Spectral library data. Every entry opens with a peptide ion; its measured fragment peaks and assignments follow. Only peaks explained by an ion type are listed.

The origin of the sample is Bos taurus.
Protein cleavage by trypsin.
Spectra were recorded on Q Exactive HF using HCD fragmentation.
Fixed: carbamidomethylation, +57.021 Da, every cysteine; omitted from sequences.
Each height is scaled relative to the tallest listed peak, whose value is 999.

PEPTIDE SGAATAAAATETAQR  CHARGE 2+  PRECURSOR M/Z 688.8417
145.061 181 b2
173.093 125 int(AT)
175.119 278 y1
216.098 620 b3
226.120 138 int(AAT-H2O)
244.129 176 int(AAT)
287.134 186 b4
303.181 136 y2
370.172 318 b5-H2O
388.184 102 b5
441.208 403 b6-H2O
459.217 120 b6
475.266 178 y4
512.247 338 b7-H2O
530.255 102 b7
583.281 122 b8-H2O
604.308 177 y5
705.356 463 y6
776.387 642 y7
847.426 817 y8
918.463 999 y9
989.496 755 y10
1090.545 420 y11
Estimated confidence: 99%